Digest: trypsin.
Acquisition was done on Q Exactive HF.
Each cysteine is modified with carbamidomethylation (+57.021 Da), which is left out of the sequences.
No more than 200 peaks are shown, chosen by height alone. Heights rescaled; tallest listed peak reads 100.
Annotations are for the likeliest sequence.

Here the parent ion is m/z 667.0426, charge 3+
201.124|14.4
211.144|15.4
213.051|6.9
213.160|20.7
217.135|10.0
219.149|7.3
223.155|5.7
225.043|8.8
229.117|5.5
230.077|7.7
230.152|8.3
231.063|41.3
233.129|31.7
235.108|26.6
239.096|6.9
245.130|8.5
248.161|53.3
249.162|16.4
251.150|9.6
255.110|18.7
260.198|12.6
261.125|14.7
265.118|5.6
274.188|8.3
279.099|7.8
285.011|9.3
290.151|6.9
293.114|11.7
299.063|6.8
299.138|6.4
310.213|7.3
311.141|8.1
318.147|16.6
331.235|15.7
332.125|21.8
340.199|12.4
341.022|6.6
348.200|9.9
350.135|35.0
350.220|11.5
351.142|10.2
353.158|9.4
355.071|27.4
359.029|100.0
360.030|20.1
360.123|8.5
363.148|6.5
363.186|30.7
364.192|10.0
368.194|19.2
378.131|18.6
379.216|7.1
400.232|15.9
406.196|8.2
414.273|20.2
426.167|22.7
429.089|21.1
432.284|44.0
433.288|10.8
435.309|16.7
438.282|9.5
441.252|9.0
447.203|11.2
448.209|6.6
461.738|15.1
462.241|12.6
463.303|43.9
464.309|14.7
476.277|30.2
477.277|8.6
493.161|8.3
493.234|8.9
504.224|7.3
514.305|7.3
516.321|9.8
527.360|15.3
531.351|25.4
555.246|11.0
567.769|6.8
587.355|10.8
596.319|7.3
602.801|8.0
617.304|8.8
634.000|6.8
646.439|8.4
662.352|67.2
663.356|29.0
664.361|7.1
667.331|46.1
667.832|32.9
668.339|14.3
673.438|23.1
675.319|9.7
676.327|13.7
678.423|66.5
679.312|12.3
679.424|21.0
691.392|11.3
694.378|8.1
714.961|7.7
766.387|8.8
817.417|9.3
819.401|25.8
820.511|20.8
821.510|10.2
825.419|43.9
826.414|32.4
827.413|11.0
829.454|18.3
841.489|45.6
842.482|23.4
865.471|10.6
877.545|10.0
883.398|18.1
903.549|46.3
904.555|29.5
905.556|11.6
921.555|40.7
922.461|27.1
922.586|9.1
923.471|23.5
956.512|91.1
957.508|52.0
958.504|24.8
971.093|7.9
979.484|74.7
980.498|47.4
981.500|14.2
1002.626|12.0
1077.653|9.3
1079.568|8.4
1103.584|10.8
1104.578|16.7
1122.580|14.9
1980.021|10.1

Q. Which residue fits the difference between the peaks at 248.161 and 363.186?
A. The step is 115.025; aspartate (D) has residue mass 115.027 and matches it.

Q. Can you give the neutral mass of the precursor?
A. The calculation (m/z − 1.00728) × 3 returns 1998.106 Da.

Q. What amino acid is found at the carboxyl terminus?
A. That is lysine (K).

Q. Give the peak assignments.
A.
* 979.484 = y(8)
* 662.352 = y(5)
* 248.161 = y(2)
* 903.549 = b(8)-H2O
* 463.303 = b(4)
* 825.419 = y(6)
* 921.555 = b(8)
* 363.186 = y(3)
* 476.277 = y(4)
* 904.555 = b(8)-H2O 13C
* 663.356 = y(5) 13C
* 922.461 = y(7)
* 923.471 = y(7) 13C
* 673.438 = b(6)
* 820.511 = b(7)
* 213.160 = b(2)
* 435.309 = a(4)
* 318.147 = GPY internal
* 249.162 = y(2) 13C
* 461.738 = y(7)^2
* 464.309 = b(4) 13C
* 462.241 = y(7)^2 13C
* 1002.626 = b(9)-H2O
* 905.556 = b(8)-H2O 13C2
* 350.220 = VIH internal
* 447.203 = PYW internal
* 821.510 = b(7) 13C
* 364.192 = y(3) 13C
* 675.319 = PYWLD internal
* 1077.653 = b(10)
* 477.277 = y(4) 13C
* 230.152 = y(2)-H2O
* 504.224 = GPYW internal
* 596.319 = y(15)^3
* 664.361 = y(5) 13C2
* 448.209 = PYW internal 13C

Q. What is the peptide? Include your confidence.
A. LVIHPLFTVGPYWLDTK
Confidence: very high